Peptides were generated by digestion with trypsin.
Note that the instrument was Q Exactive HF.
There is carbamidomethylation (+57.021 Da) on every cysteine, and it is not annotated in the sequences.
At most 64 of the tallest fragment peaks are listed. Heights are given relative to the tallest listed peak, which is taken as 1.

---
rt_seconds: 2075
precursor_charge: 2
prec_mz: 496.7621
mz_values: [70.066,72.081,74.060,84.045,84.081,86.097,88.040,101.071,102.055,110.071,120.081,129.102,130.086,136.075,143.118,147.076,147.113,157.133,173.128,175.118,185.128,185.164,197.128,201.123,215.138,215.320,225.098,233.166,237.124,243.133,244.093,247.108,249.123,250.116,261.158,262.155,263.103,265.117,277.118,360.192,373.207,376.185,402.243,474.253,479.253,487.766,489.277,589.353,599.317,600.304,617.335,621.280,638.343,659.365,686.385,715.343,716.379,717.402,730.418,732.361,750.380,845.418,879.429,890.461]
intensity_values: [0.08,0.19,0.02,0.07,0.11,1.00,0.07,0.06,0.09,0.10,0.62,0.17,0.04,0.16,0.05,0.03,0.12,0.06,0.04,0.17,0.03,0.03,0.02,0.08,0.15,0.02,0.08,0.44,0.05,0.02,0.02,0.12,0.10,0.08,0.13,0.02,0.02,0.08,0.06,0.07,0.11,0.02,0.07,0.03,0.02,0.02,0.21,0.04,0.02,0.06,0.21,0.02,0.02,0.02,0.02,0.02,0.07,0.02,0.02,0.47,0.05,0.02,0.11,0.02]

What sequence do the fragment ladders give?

With m/z 496.7621 and charge 2+, the precursor has a neutral mass of 991.510 Da.

y series, C-terminal residue first, counted from water plus a proton (19.018):
y1 175.118: +156.100 = R
y? 402.243: +227.125 = a gap, perhaps A + R, or L/I + N, or Q + V
y? 489.277: +87.034 = S
y? 617.335: +128.058 = Q
y? 732.361: +115.026 = D
y? 879.429: +147.068 = F
Delta (MH+ - last y): 113.09 = L/I

Here is the b series, read from the N-terminus and starting from a proton (1.007):
b2 261.158: +260.151 = a gap, perhaps F + L/I
b3 376.185: +115.027 = D

Result: LFDQS<227.125>R, incomplete where a mass is shown. Mass does not tell L from I, so L stands for either.

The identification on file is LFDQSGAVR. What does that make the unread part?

GAV weighs 227.127, for the gap of 227.125.
The whole peptide comes to 991.509 Da, against 991.510 measured.

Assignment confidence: confident, 99%
Peak assignments:
72.081 immonium V
84.045 immonium Q-NH3
86.097 immonium L/I
88.040 immonium D
101.071 immonium Q
120.081 immonium F
175.118 y1
233.166 a2
244.093 int. DQ
261.158 b2
263.103 int. FD
376.185 b3
402.243 y4
489.277 y5
600.304 y6-NH3
617.335 y6
732.361 y7
879.429 y8
Probable co-eluting peptide: FEELTPEK, charge 2, m/z 496.75; its peaks: y1 147.113, b2 277.118, y3 373.207, y4 474.253, y6 716.379, y7 845.418